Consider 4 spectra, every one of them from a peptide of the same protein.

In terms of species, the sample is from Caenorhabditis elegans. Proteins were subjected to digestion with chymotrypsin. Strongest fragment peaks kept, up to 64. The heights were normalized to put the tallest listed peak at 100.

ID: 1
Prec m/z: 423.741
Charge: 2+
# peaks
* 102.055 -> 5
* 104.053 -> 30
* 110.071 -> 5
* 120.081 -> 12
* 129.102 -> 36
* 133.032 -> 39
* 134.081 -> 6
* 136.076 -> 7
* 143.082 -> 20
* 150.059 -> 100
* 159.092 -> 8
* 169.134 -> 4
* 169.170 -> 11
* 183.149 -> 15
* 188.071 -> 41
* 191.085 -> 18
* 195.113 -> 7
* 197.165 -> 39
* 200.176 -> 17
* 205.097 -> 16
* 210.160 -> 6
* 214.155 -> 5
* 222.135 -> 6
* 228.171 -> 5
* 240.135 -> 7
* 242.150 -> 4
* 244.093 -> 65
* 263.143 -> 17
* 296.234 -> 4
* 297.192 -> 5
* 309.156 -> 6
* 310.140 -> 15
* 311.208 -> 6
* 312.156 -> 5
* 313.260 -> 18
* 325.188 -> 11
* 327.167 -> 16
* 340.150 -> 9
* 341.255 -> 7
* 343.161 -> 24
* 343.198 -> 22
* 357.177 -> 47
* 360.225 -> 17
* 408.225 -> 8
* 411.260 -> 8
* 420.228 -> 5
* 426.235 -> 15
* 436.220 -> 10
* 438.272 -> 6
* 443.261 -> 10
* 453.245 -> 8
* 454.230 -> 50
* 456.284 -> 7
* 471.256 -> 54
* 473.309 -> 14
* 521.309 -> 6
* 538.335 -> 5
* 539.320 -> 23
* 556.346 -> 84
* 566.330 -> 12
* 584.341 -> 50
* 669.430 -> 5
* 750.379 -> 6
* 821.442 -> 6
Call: KVDQIIM - 99%
Peak annotations: {"Imm-M": 104.053, "y1": 150.059, "a2": 200.176, "b2-18": 210.160, "b2": 228.171, "y2": 263.143, "b3-18": 325.188, "internal-VDQ": 343.161, "b3": 343.198, "internal-DQI": 357.177, "a4": 443.261, "b4-18": 453.245, "b4-17": 454.230, "b4": 471.256, "a5": 556.346, "b5-18": 566.330, "b5": 584.341}

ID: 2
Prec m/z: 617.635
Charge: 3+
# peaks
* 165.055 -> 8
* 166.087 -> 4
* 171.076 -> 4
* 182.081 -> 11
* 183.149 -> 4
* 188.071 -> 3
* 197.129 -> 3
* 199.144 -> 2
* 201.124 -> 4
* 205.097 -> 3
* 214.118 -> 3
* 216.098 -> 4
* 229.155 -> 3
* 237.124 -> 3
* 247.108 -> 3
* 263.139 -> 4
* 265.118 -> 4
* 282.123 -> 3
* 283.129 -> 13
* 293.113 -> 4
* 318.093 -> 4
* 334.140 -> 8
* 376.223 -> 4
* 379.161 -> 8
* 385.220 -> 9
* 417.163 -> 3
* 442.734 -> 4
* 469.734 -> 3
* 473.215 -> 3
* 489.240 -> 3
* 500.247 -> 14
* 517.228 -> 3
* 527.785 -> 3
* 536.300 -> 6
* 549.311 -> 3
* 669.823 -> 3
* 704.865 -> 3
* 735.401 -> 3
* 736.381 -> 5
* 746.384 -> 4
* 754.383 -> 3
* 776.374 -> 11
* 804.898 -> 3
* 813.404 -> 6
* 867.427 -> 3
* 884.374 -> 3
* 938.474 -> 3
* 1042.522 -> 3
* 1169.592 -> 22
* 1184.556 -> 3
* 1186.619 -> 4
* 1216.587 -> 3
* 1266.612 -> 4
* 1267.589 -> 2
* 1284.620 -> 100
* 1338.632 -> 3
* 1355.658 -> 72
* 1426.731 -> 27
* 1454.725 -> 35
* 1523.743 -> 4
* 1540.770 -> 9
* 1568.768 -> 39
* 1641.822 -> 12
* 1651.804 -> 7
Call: RIDDVERAVDDAVNTY - 99%
Peak annotations: {"y1": 182.081, "internal-VN": 214.118, "internal-NT": 216.098, "y2-18": 265.118, "y2": 283.129, "y3-18": 379.161, "b3": 385.220, "b7(2+)": 442.734, "b8-17(2+)": 469.734, "b4": 500.247, "b9(2+)": 527.785, "b12-17(2+)": 669.823, "b14-17(2+)": 776.374, "b7-17": 867.427, "b8-17": 938.474, "b10": 1169.592, "b11-18": 1266.612, "b11-17": 1267.589, "b11": 1284.620, "b12-17": 1338.632, "b12": 1355.658, "a13": 1426.731, "b13": 1454.725, "a14": 1540.770, "b14": 1568.768, "b15-18": 1651.804}

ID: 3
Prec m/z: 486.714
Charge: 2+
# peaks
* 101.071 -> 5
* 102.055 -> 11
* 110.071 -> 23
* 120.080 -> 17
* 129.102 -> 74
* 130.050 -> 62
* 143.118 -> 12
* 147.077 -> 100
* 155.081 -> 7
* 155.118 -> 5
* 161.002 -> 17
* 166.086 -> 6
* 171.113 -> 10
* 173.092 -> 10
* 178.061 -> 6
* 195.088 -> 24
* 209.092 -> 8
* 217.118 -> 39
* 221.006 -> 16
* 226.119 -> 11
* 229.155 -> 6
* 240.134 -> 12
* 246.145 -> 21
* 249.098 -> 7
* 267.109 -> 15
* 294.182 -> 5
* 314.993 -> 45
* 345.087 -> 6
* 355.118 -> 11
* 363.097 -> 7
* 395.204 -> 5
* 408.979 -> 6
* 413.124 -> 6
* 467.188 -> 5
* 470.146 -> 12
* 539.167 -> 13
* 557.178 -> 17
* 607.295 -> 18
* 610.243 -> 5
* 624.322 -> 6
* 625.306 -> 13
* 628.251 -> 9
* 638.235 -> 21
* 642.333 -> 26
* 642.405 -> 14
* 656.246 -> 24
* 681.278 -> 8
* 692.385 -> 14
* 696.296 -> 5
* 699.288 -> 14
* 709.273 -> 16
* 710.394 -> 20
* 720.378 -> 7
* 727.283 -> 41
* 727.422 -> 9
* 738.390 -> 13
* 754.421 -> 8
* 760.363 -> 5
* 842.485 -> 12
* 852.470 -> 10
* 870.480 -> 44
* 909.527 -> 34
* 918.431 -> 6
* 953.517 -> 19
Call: GHC(cam)DSVAVQ - 99%
Peak annotations: {"Imm-Q": 101.071, "Imm-H": 110.071, "y1-17": 130.050, "y1": 147.077, "b2": 195.088, "y2": 246.145, "internal-C(cam)DS-18": 345.087, "b3": 355.118, "internal-C(cam)DS": 363.097, "internal-HC(cam)D": 413.124, "b4": 470.146, "b5-18": 539.167, "b5": 557.178, "a6": 628.251, "b6-18": 638.235, "b6": 656.246, "a7": 699.288, "b7-18": 709.273, "b7": 727.283}

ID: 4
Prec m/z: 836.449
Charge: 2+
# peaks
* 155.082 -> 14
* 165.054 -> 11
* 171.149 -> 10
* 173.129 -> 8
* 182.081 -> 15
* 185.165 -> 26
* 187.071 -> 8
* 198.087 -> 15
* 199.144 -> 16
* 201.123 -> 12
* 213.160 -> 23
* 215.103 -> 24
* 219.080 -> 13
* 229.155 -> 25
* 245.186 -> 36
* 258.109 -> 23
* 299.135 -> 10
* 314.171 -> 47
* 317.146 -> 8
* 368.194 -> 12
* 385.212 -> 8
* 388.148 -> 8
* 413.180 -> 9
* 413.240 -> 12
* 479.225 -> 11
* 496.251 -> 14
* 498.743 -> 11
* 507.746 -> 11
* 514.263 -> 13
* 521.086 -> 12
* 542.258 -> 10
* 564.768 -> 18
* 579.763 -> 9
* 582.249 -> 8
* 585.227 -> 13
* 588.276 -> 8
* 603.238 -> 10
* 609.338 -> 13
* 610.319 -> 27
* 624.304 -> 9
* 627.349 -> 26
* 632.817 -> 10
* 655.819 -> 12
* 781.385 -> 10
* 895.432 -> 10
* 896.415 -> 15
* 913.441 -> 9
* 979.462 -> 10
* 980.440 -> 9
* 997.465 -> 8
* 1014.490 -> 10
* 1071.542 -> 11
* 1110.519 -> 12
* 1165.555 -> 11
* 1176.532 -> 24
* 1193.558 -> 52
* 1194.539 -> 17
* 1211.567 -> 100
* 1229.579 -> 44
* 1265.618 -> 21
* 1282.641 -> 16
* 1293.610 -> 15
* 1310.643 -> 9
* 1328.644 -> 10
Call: QEKQIGDNTNTVVIL - 99%
Peak annotations: {"internal-VV-28": 171.149, "internal-TV-28": 173.129, "internal-VI-28": 185.165, "internal-VV": 199.144, "internal-TV": 201.123, "internal-VI": 213.160, "y2": 245.186, "b2": 258.109, "internal-TNT-18": 299.135, "internal-TNT": 317.146, "b3-18": 368.194, "internal-GDNT": 388.148, "b4-18": 496.251, "b9-18(2+)": 498.743, "b9(2+)": 507.746, "b4": 514.263, "b10(2+)": 564.768, "b5-18": 609.338, "b5-17": 610.319, "b5": 627.349, "b12-18(2+)": 655.819, "b7-18": 781.385, "b8-18": 895.432, "b8-17": 896.415, "b8": 913.441, "b9-17": 997.465, "b9": 1014.490, "b10-18": 1110.519, "b11-18": 1211.567, "b11": 1229.579, "b12-18": 1310.643, "b12": 1328.644}

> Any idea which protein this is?
T-complex protein 1 subunit theta (cct-8, Q9N358).

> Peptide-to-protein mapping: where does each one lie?
QEKQIGDNTNTVVIL (92-106), GHCDSVAVQ (345-353), RIDDVERAVDDAVNTY (384-399), KVDQIIM (518-524).

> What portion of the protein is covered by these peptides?
They cover 9% of the protein, 47 of its 548 residues.